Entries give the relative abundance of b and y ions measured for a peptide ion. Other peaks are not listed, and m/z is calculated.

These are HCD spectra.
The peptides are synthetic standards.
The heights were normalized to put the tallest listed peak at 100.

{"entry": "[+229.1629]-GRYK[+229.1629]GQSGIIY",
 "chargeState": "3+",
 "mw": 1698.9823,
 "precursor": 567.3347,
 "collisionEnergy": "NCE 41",
 "mzs": [182.081,222.150,287.192,295.165,443.293,482.311,510.821,574.851,606.356,618.367,629.356,646.877,703.419,1094.641,1292.748],
 "intensities": [16,2,2,6,2,2,7,8,3,17,3,100,12,2,6],
 "assignment": ["y1","b2 2+","b1","y2","b2","b4 2+","b5 2+","b6 2+","b3","b7 2+","y9 2+","b8 2+","b9 2+","y8","b8"]}

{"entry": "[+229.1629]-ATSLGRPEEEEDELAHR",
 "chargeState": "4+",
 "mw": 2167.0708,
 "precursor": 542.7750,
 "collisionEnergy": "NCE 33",
 "mzs": [156.593,175.119,192.111,248.653,301.207,312.178,313.174,370.688,383.215,402.255,408.250,435.209,489.287,496.299,521.298,585.819,602.371,625.342,650.341,665.327,677.299,714.862,740.369,772.375,783.861,836.897,869.411,893.439,928.957],
 "intensities": [7,21,11,14,2,29,9,8,89,2,13,2,12,46,16,48,2,18,73,1,3,43,18,100,3,77,4,8,4],
 "assignment": ["y2 2+","y1","y3 2+","y4 2+","b1","y2","y5 2+","y6 2+","y3","b2","b6 2+","y7 2+","b3","y4","b8 2+","b9 2+","b4","y5","b10 2+","b16 3+","y11 2+","b11 2+","y6","b12 2+","y13 2+","b13 2+","y7","b14 2+","b15 2+"]}

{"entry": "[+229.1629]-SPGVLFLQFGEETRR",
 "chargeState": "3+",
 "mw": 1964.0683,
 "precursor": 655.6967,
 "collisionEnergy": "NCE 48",
 "mzs": [166.114,175.119,216.638,281.159,317.202,331.220,374.191,414.255,432.268,447.725,471.276,561.310,570.345,683.429,747.374,830.497,894.443],
 "intensities": [1,66,7,3,65,2,2,2,3,2,64,2,100,48,2,12,2],
 "assignment": ["y2 2+","y1","y3 2+","y4 2+","b1","y2","y6 2+","b2","y3","y7 2+","b3","y4","b4","b5","y6","b6","y7"]}

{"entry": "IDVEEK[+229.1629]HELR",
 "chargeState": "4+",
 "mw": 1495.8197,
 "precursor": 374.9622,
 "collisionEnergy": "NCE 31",
 "mzs": [175.119,229.118,277.656,288.203,304.526,347.540,390.554,417.246,423.577,456.285,461.919,520.806,554.305,585.327,634.862],
 "intensities": [22,7,14,26,5,3,14,17,17,24,23,37,23,100,3],
 "assignment": ["y1","b2","y4 2+","y2","y5 3+","y6 3+","y7 3+","y3","y8 3+","y5 2+","y9 3+","y6 2+","y4","y7 2+","y8 2+"]}

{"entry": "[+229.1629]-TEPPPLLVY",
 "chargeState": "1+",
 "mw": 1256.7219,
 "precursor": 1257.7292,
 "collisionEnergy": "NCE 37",
 "mzs": [182.081,281.150,331.218,394.234,460.260,557.313,604.370,654.366,701.423,751.419,798.476,864.503,977.587,1076.655],
 "intensities": [2,2,39,2,100,57,6,12,75,2,32,16,9,2],
 "assignment": ["y1","y2","b1","y3","b2","b3","y5","b4","y6","b5","y7","b6","b7","b8"]}

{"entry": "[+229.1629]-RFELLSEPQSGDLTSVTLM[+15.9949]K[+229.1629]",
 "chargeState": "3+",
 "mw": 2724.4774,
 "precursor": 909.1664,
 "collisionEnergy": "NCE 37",
 "mzs": [262.159,318.701,331.695,376.276,386.271,388.237,444.779,488.295,523.311,552.816,601.343,636.395,662.382,665.372,708.888,737.443,775.466,794.912,836.511,851.454,888.550,901.978,923.543,945.494,975.582,1024.591,1104.625,1588.817],
 "intensities": [3,5,12,100,8,12,10,12,36,47,26,16,11,27,8,32,11,81,8,10,15,8,12,4,10,10,37,5],
 "assignment": ["y2 2+","y3 2+","b3 2+","y1","b1","b4 2+","b5 2+","b6 2+","y2","b7 2+","b8 2+","y3","b3","b9 2+","b10 2+","y4","b4","b12 2+","y5","b13 2+","b5","b14 2+","y6","b15 2+","b6","y7","b7","b12"]}

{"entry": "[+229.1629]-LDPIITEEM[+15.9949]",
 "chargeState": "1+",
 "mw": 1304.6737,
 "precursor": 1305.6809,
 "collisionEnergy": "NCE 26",
 "mzs": [343.254,458.281,525.186,555.334,668.418,781.502,848.407,882.550,963.434,1011.592,1140.635],
 "intensities": [9,100,3,3,24,36,8,9,3,11,8],
 "assignment": ["b1","b2","y4","b3","b4","b5","y7","b6","y8","b7","b8"]}

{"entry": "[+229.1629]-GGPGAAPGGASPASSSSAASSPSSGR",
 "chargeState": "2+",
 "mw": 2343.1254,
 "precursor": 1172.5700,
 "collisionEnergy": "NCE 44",
 "mzs": [175.119,232.140,287.192,319.172,344.213,406.204,441.266,498.287,503.257,569.324,590.289,640.362,677.321,748.358,794.436,819.396,851.457,906.428,922.494,993.460,1009.526,1080.492,1167.524,1238.561,1335.614,1422.646,1493.683,1550.704,1607.726,1704.778],
 "intensities": [15,5,26,5,41,3,5,69,27,100,9,54,8,9,4,9,8,6,8,5,11,6,7,3,18,5,2,2,4,12],
 "assignment": ["y1","y2","b1","y3","b2","y4","b3","b4","y5","b5","y6","b6","y7","y8","b8","y9","b9","y10","b10","y11","b11","y12","y13","y14","y15","y16","y17","y18","y19","y20"]}

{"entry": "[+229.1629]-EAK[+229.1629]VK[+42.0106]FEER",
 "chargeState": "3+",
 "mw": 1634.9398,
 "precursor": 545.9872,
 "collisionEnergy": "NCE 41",
 "mzs": [175.119,304.162,359.213,394.258,430.250,433.204,443.792,528.845,580.273,602.379,639.374,666.900,731.421,750.378,787.508,849.446],
 "intensities": [100,88,28,23,10,5,28,56,11,21,12,16,17,12,4,10],
 "assignment": ["y1","y2","b1","b3 2+","b2","y3","b4 2+","b5 2+","y4","b6 2+","y8 2+","b7 2+","b8 2+","y5","b3","y6"]}

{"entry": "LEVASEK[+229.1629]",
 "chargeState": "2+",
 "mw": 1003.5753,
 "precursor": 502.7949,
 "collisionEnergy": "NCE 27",
 "mzs": [243.134,332.197,342.202,376.276,381.732,413.239,446.253,500.271,505.318,592.350,629.314,663.387,762.456,891.498],
 "intensities": [100,3,38,27,21,12,3,3,30,87,1,83,46,2],
 "assignment": ["b2","y4 2+","b3","y1","y5 2+","b4","y6 2+","b5","y2","y3","b6","y4","y5","y6"]}

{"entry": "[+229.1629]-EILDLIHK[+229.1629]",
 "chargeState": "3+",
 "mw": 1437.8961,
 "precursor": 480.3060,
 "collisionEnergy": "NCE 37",
 "mzs": [257.171,313.713,359.213,370.255,376.276,472.297,513.335,585.381,626.419,700.408,739.503,813.492,854.530,926.576],
 "intensities": [62,5,12,2,51,18,60,9,6,100,1,33,1,5],
 "assignment": ["y2 2+","y3 2+","b1","y4 2+","y1","b2","y2","b3","y3","b4","y4","b5","y5","b6"]}

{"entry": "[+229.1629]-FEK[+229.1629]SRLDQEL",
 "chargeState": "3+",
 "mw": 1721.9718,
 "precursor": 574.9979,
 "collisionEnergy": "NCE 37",
 "mzs": [132.102,377.239,389.203,432.273,475.789,506.281,553.840,609.356,667.895,673.878,731.925,773.415,796.446],
 "intensities": [82,27,9,27,27,27,27,27,100,27,18,18,27],
 "assignment": ["y1","b1","y3","b3 2+","b4 2+","b2","b5 2+","y8 2+","b7 2+","y9 2+","b8 2+","y6","b9 2+"]}

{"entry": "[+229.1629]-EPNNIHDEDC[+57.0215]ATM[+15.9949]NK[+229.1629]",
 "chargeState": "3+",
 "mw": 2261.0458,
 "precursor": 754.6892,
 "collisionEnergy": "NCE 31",
 "mzs": [319.181,359.213,369.704,376.276,456.266,467.751,485.238,490.319,525.264,570.308,589.786,637.354,647.299,684.351,738.402,762.833,789.858,797.435,809.439,813.357,846.880,886.875,934.494,943.896,952.427,969.469,1049.521,1084.496,1178.564,1213.539,1293.591,1328.566,1465.625],
 "intensities": [2,31,5,23,1,45,4,40,81,10,53,27,100,50,43,48,4,72,20,18,2,5,8,5,10,16,2,9,2,6,2,9,2],
 "assignment": ["y3 2+","b1","y4 2+","y1","b2","b6 2+","y6 2+","y2","b7 2+","b3","b8 2+","y3","b9 2+","b4","y4","b11 2+","y11 2+","b5","y5","b12 2+","y12 2+","b13 2+","b6","b14 2+","y14 2+","y6","b7","y7","b8","y8","b9","y9","y10"]}